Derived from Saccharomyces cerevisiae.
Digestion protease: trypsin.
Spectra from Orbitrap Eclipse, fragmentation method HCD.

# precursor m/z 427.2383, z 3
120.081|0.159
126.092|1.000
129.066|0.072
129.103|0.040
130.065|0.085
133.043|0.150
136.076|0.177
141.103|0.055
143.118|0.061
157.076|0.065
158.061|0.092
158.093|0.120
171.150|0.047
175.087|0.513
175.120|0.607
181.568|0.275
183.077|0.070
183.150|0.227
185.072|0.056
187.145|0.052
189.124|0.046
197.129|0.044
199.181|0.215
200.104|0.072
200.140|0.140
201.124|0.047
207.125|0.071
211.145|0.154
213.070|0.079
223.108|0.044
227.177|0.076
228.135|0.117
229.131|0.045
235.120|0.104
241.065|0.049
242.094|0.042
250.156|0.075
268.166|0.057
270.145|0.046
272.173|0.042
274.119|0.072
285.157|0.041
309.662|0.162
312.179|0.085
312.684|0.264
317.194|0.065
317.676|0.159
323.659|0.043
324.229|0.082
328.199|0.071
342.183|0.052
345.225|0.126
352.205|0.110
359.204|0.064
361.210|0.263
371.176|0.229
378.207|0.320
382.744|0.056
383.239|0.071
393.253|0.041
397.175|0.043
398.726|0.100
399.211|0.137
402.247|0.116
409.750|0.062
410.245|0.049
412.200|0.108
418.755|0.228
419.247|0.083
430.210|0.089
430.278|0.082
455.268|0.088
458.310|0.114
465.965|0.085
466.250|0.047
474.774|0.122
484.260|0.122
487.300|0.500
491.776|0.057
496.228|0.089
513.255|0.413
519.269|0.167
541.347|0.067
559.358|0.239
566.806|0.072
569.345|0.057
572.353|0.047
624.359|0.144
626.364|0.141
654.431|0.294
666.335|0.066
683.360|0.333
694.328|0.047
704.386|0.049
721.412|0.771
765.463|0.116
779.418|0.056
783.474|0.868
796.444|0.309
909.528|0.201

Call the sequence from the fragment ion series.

For precursor m/z 427.2383 and charge 3+: neutral mass 1278.693 Da.

y fragments, read from the C-terminus, starting with one water and one proton (19.018):
y1 175.120: +156.102 = R
y2 312.179: +137.059 = H
y3 399.211: +87.032 = S
y4 513.255: +114.044 = N
y? 683.360: +170.105 = possibly A + V, or G + L/I (order not shown)
y? 796.444: +113.084 = L/I
y? 909.528: +113.084 = L/I
Step from the final y ion to the whole peptide (MH+): 370.17 = residues not identified by this step

Take a proton (1.007) as the start and read the b series from the N-terminus:
b? 371.176: +370.169 = residues not identified by this step
b? 484.260: +113.084 = L/I

So far the sequence reads [370.169]LL[170.105]NSHR, with masses in place of the unread parts. Each L may be isoleucine.

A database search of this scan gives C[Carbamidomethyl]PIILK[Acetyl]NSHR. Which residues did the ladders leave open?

C[Carbamidomethyl]PI accounts for the 370.169 gap (calc. 370.167).
K[Acetyl] accounts for the 170.105 gap (calc. 170.106).
Total: 1278.687 Da calculated, 1278.693 Da from the precursor.

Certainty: 99%
Ions assigned:
mz,ion
126.092,imm. K(ac)-NH3
133.043,a1
143.118,imm. K(ac)
158.093,y1-NH3
175.120,y1
312.179,y2
324.229,int. PII
342.183,y5²⁺
371.176,b3
398.726,y6²⁺
399.211,y3
455.268,y7²⁺
466.250,b4-H2O
484.260,b4
496.228,y4-NH3
513.255,y4
666.335,y5-NH3
683.360,y5
779.418,y6-NH3
796.444,y6
909.528,y7